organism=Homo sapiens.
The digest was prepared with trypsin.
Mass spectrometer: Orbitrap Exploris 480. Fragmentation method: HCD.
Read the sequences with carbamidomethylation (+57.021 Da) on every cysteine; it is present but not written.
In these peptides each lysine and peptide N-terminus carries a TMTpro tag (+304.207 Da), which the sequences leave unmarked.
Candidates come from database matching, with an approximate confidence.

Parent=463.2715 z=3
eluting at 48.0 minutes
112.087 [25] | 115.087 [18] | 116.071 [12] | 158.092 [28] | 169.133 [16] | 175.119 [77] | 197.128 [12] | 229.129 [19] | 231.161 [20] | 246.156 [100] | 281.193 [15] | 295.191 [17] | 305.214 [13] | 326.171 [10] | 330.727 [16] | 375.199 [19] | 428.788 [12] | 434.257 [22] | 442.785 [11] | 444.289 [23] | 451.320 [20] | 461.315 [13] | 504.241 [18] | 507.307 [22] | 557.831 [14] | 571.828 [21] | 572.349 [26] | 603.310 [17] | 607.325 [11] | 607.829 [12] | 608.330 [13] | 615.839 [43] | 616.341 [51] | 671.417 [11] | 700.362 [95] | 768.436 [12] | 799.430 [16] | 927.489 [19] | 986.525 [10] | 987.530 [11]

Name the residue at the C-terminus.
Arginine, written R.

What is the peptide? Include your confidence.
1. RQVPVEEAR 99%

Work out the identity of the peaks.
112.087 → imm. R-NH3
158.092 → y1-NH3
169.133 → internal-VP-CO
175.119 → y1
197.128 → internal-VP
229.129 → y2-NH3
231.161 → b1++
246.156 → y2
295.191 → b2++
305.214 → whole tag
326.171 → internal-PVE
375.199 → y3
442.785 → b5++
461.315 → b1
504.241 → y4
507.307 → b6++
571.828 → b7++
572.349 → b2-NH3
603.310 → y5
671.417 → b3-NH3
700.362 → y6
799.430 → y7
927.489 → y8

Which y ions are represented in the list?
y1, y2, y3, y4, y5, y6, y7 and y8.

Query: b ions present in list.
b1, b2, b5, b6 and b7.

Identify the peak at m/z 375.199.
The ion y3 accounts for m/z 375.199: the last 3 residues (EAR), charge 1+.